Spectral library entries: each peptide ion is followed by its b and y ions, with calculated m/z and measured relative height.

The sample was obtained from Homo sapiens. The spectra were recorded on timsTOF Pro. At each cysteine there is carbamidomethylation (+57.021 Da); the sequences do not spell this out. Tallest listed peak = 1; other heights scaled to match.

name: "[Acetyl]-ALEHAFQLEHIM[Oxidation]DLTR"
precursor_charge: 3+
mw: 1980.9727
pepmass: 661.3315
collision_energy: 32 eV
ions:
  - mz: 227.14
    intensity: 0.461
    label: "b2"
  - mz: 276.17
    intensity: 0.922
    label: "y2"
  - mz: 356.18
    intensity: 0.508
    label: "b3"
  - mz: 389.25
    intensity: 0.820
    label: "y3"
  - mz: 451.23
    intensity: 1.000
    label: "y7^2"
  - mz: 476.75
    intensity: 0.555
    label: "b8^2"
  - mz: 493.24
    intensity: 0.383
    label: "b4"
  - mz: 504.28
    intensity: 0.375
    label: "y4"
  - mz: 515.75
    intensity: 0.953
    label: "y8^2"
  - mz: 564.28
    intensity: 0.703
    label: "b5"
  - mz: 572.29
    intensity: 0.578
    label: "y9^2"
  - mz: 609.80
    intensity: 0.352
    label: "b10^2"
  - mz: 651.31
    intensity: 0.969
    label: "y5"
  - mz: 666.34
    intensity: 0.117
    label: "b11^2"
  - mz: 709.86
    intensity: 0.625
    label: "y11^2"
  - mz: 711.35
    intensity: 0.711
    label: "b6"
  - mz: 745.38
    intensity: 0.461
    label: "y12^2"
  - mz: 764.40
    intensity: 0.492
    label: "y6"
  - mz: 797.37
    intensity: 0.469
    label: "b13^2"
  - mz: 813.91
    intensity: 0.992
    label: "y13^2"
  - mz: 839.40
    intensity: 0.195
    label: "b7"
  - mz: 853.91
    intensity: 0.203
    label: "b14^2"
  - mz: 878.43
    intensity: 0.469
    label: "y14^2"
  - mz: 901.46
    intensity: 0.602
    label: "y7"
  - mz: 934.97
    intensity: 0.078
    label: "y15^2"
  - mz: 952.49
    intensity: 0.516
    label: "b8"
  - mz: 1030.50
    intensity: 0.719
    label: "y8"
  - mz: 1081.53
    intensity: 0.766
    label: "b9"
  - mz: 1143.58
    intensity: 0.344
    label: "y9"

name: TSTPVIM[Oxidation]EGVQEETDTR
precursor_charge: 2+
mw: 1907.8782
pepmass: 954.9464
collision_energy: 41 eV
ions:
  - mz: 276.17
    intensity: 0.409
    label: "y2"
  - mz: 391.19
    intensity: 0.373
    label: "y3"
  - mz: 486.26
    intensity: 0.808
    label: "b5"
  - mz: 492.24
    intensity: 0.622
    label: "y4"
  - mz: 599.34
    intensity: 0.466
    label: "b6"
  - mz: 621.28
    intensity: 1.000
    label: "y5"
  - mz: 746.38
    intensity: 0.181
    label: "b7"
  - mz: 750.33
    intensity: 0.357
    label: "y6"
  - mz: 875.42
    intensity: 0.109
    label: "b8"
  - mz: 878.39
    intensity: 0.425
    label: "y7"
  - mz: 932.44
    intensity: 0.244
    label: "b9"
  - mz: 977.45
    intensity: 0.249
    label: "y8"
  - mz: 1031.51
    intensity: 0.073
    label: "b10"
  - mz: 1034.47
    intensity: 0.052
    label: "y9"
  - mz: 1159.57
    intensity: 0.223
    label: "b11"
  - mz: 1163.52
    intensity: 0.161
    label: "y10"
  - mz: 1310.55
    intensity: 0.249
    label: "y11"
  - mz: 1423.64
    intensity: 0.197
    label: "y12"
  - mz: 1522.71
    intensity: 0.073
    label: "y13"
  - mz: 1619.76
    intensity: 0.052
    label: "y14"

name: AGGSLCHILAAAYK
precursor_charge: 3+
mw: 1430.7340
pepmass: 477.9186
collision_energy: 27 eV
ions:
  - mz: 310.18
    intensity: 1.000
    label: "y2"
  - mz: 381.21
    intensity: 0.495
    label: "y3"
  - mz: 443.76
    intensity: 0.343
    label: "y8^2"
  - mz: 452.25
    intensity: 0.593
    label: "y4"
  - mz: 490.75
    intensity: 0.211
    label: "b10^2"
  - mz: 523.29
    intensity: 0.873
    label: "y5"
  - mz: 523.78
    intensity: 0.765
    label: "y9^2"
  - mz: 526.27
    intensity: 0.451
    label: "b11^2"
  - mz: 580.32
    intensity: 0.544
    label: "y10^2"
  - mz: 623.83
    intensity: 0.260
    label: "y11^2"
  - mz: 636.37
    intensity: 0.917
    label: "y6"
  - mz: 652.34
    intensity: 0.632
    label: "y12^2"
  - mz: 680.86
    intensity: 0.985
    label: "y13^2"
  - mz: 683.29
    intensity: 0.225
    label: "b7"
  - mz: 749.46
    intensity: 0.520
    label: "y7"
  - mz: 796.38
    intensity: 0.289
    label: "b8"
  - mz: 886.51
    intensity: 0.451
    label: "y8"
  - mz: 909.46
    intensity: 0.225
    label: "b9"
  - mz: 980.50
    intensity: 0.328
    label: "b10"
  - mz: 1046.55
    intensity: 0.328
    label: "y9"
  - mz: 1051.54
    intensity: 0.225
    label: "b11"

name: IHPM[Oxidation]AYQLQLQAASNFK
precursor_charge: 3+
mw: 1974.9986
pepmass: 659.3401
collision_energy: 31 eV
ions:
  - mz: 251.15
    intensity: 0.603
    label: "b2"
  - mz: 294.18
    intensity: 0.172
    label: "y2"
  - mz: 365.17
    intensity: 0.352
    label: "b6^2"
  - mz: 408.22
    intensity: 0.247
    label: "y3"
  - mz: 429.20
    intensity: 0.544
    label: "b7^2"
  - mz: 485.74
    intensity: 0.376
    label: "b8^2"
  - mz: 495.24
    intensity: 0.197
    label: "b4"
  - mz: 495.26
    intensity: 0.870
    label: "y4"
  - mz: 549.77
    intensity: 0.393
    label: "b9^2"
  - mz: 560.31
    intensity: 0.260
    label: "y10^2"
  - mz: 566.28
    intensity: 0.247
    label: "b5"
  - mz: 566.29
    intensity: 0.431
    label: "y5"
  - mz: 606.32
    intensity: 0.205
    label: "b10^2"
  - mz: 637.33
    intensity: 0.686
    label: "y6"
  - mz: 670.34
    intensity: 0.234
    label: "b11^2"
  - mz: 705.86
    intensity: 0.176
    label: "b12^2"
  - mz: 729.34
    intensity: 0.582
    label: "b6"
  - mz: 765.39
    intensity: 1.000
    label: "y7"
  - mz: 857.40
    intensity: 0.406
    label: "b7"
  - mz: 863.44
    intensity: 0.201
    label: "y15^2"
  - mz: 878.47
    intensity: 0.481
    label: "y8"
  - mz: 915.45
    intensity: 0.205
    label: "b16^2"
  - mz: 970.48
    intensity: 0.272
    label: "b8"
  - mz: 1006.53
    intensity: 0.113
    label: "y9"
  - mz: 1098.54
    intensity: 0.193
    label: "b9"
  - mz: 1119.62
    intensity: 0.092
    label: "y10"
  - mz: 1211.62
    intensity: 0.172
    label: "b10"
  - mz: 1247.67
    intensity: 0.042
    label: "y11"

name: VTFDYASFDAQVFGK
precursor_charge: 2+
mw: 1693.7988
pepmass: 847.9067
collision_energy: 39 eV
ions:
  - mz: 351.20
    intensity: 1.000
    label: "y3"
  - mz: 463.22
    intensity: 0.427
    label: "b4"
  - mz: 578.33
    intensity: 0.562
    label: "y5"
  - mz: 649.37
    intensity: 0.551
    label: "y6"
  - mz: 764.39
    intensity: 0.910
    label: "y7"
  - mz: 911.46
    intensity: 0.270
    label: "y8"
  - mz: 998.49
    intensity: 0.124
    label: "y9"
  - mz: 1069.53
    intensity: 0.416
    label: "y10"
  - mz: 1347.62
    intensity: 0.584
    label: "y12"

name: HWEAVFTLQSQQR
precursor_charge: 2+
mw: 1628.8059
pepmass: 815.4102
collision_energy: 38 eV
ions:
  - mz: 303.18
    intensity: 0.731
    label: "y2"
  - mz: 324.15
    intensity: 1.000
    label: "b2"
  - mz: 431.24
    intensity: 0.128
    label: "y3"
  - mz: 518.27
    intensity: 0.500
    label: "y4"
  - mz: 623.29
    intensity: 0.769
    label: "b5"
  - mz: 759.41
    intensity: 0.680
    label: "y6"
  - mz: 860.46
    intensity: 0.692
    label: "y7"
  - mz: 871.41
    intensity: 0.128
    label: "b7"
  - mz: 1007.53
    intensity: 0.321
    label: "y8"
  - mz: 1106.60
    intensity: 0.410
    label: "y9"
  - mz: 1306.68
    intensity: 0.474
    label: "y11"

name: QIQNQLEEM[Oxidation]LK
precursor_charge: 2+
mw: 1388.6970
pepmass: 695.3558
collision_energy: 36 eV
ions:
  - mz: 242.15
    intensity: 0.800
    label: "b2"
  - mz: 260.20
    intensity: 1.000
    label: "y2"
  - mz: 370.21
    intensity: 0.737
    label: "b3"
  - mz: 407.23
    intensity: 0.284
    label: "y3"
  - mz: 484.25
    intensity: 0.537
    label: "b4"
  - mz: 536.27
    intensity: 0.610
    label: "y4"
  - mz: 612.31
    intensity: 0.316
    label: "b5"
  - mz: 665.32
    intensity: 0.874
    label: "y5"
  - mz: 778.40
    intensity: 0.926
    label: "y6"
  - mz: 906.46
    intensity: 0.547
    label: "y7"
  - mz: 1020.50
    intensity: 0.631
    label: "y8"
  - mz: 1148.56
    intensity: 0.274
    label: "y9"

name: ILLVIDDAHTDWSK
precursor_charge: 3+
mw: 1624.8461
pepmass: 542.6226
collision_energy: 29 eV
ions:
  - mz: 227.18
    intensity: 0.366
    label: "b2"
  - mz: 234.14
    intensity: 0.496
    label: "y2"
  - mz: 340.26
    intensity: 0.512
    label: "b3"
  - mz: 387.18
    intensity: 0.740
    label: "y6^2"
  - mz: 420.22
    intensity: 0.732
    label: "y3"
  - mz: 422.70
    intensity: 0.390
    label: "y7^2"
  - mz: 439.33
    intensity: 0.447
    label: "b4"
  - mz: 480.21
    intensity: 0.521
    label: "y8^2"
  - mz: 535.25
    intensity: 0.862
    label: "y4"
  - mz: 537.73
    intensity: 0.415
    label: "y9^2"
  - mz: 594.27
    intensity: 0.683
    label: "y10^2"
  - mz: 636.30
    intensity: 0.406
    label: "y5"
  - mz: 643.80
    intensity: 0.496
    label: "y11^2"
  - mz: 700.35
    intensity: 1.000
    label: "y12^2"
  - mz: 756.89
    intensity: 0.471
    label: "y13^2"
  - mz: 773.36
    intensity: 0.618
    label: "y6"
  - mz: 844.39
    intensity: 0.455
    label: "y7"
  - mz: 959.42
    intensity: 0.447
    label: "y8"
  - mz: 1074.45
    intensity: 0.488
    label: "y9"
  - mz: 1187.53
    intensity: 0.219
    label: "y10"

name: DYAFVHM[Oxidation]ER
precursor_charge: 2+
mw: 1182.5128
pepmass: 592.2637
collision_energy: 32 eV
ions:
  - mz: 279.10
    intensity: 0.174
    label: "b2"
  - mz: 304.16
    intensity: 0.223
    label: "y2"
  - mz: 350.13
    intensity: 0.836
    label: "b3"
  - mz: 451.20
    intensity: 0.293
    label: "y3"
  - mz: 497.20
    intensity: 0.216
    label: "b4"
  - mz: 588.26
    intensity: 1.000
    label: "y4"
  - mz: 596.27
    intensity: 0.357
    label: "b5"
  - mz: 687.32
    intensity: 0.771
    label: "y5"
  - mz: 733.33
    intensity: 0.169
    label: "b6"
  - mz: 834.39
    intensity: 0.343
    label: "y6"
  - mz: 905.43
    intensity: 0.191
    label: "y7"

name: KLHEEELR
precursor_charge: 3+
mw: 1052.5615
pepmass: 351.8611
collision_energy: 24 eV
ions:
  - mz: 288.20
    intensity: 1.000
    label: "y2"
  - mz: 379.25
    intensity: 0.141
    label: "b3"
  - mz: 406.70
    intensity: 0.461
    label: "y6^2"
  - mz: 417.25
    intensity: 0.891
    label: "y3"
  - mz: 546.29
    intensity: 0.141
    label: "y4"
  - mz: 675.33
    intensity: 0.596
    label: "y5"
  - mz: 812.39
    intensity: 0.423
    label: "y6"

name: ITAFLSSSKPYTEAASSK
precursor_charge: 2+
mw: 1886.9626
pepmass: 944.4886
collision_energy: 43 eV
ions:
  - mz: 215.14
    intensity: 0.369
    label: "b2"
  - mz: 234.14
    intensity: 1.000
    label: "y2"
  - mz: 286.18
    intensity: 0.726
    label: "b3"
  - mz: 321.18
    intensity: 0.298
    label: "y3"
  - mz: 392.21
    intensity: 0.548
    label: "y4"
  - mz: 433.24
    intensity: 0.655
    label: "b4"
  - mz: 463.25
    intensity: 0.893
    label: "y5"
  - mz: 546.33
    intensity: 0.810
    label: "b5"
  - mz: 592.29
    intensity: 0.500
    label: "y6"
  - mz: 633.36
    intensity: 0.548
    label: "b6"
  - mz: 693.34
    intensity: 0.595
    label: "y7"
  - mz: 720.39
    intensity: 0.488
    label: "b7"
  - mz: 807.42
    intensity: 0.714
    label: "b8"
  - mz: 935.52
    intensity: 0.357
    label: "b9"
  - mz: 953.46
    intensity: 0.571
    label: "y9"
  - mz: 1081.55
    intensity: 0.119
    label: "y10"
  - mz: 1255.62
    intensity: 0.417
    label: "y12"
  - mz: 1342.65
    intensity: 0.488
    label: "y13"
  - mz: 1455.73
    intensity: 0.679
    label: "y14"
  - mz: 1496.76
    intensity: 0.286
    label: "b14"

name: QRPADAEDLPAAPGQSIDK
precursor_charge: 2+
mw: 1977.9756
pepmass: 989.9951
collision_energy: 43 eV
ions:
  - mz: 568.28
    intensity: 1.000
    label: "b5"
  - mz: 744.39
    intensity: 0.870
    label: "y7"
  - mz: 815.43
    intensity: 0.159
    label: "y8"
  - mz: 883.39
    intensity: 0.377
    label: "b8"
  - mz: 1096.60
    intensity: 0.826
    label: "y11"
  - mz: 1411.71
    intensity: 0.841
    label: "y14"

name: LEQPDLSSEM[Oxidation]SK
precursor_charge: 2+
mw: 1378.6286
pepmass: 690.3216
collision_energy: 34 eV
ions:
  - mz: 234.14
    intensity: 0.262
    label: "y2"
  - mz: 243.13
    intensity: 0.308
    label: "b2"
  - mz: 371.19
    intensity: 0.620
    label: "b3"
  - mz: 381.18
    intensity: 0.262
    label: "y3"
  - mz: 510.22
    intensity: 0.217
    label: "y4"
  - mz: 583.27
    intensity: 0.213
    label: "b5"
  - mz: 597.25
    intensity: 0.475
    label: "y5"
  - mz: 684.29
    intensity: 0.411
    label: "y6"
  - mz: 696.36
    intensity: 0.213
    label: "b6"
  - mz: 783.39
    intensity: 0.160
    label: "b7"
  - mz: 797.37
    intensity: 0.274
    label: "y7"
  - mz: 912.40
    intensity: 0.167
    label: "y8"
  - mz: 1009.45
    intensity: 1.000
    label: "y9"
  - mz: 1137.51
    intensity: 0.046
    label: "y10"
  - mz: 1266.55
    intensity: 0.152
    label: "y11"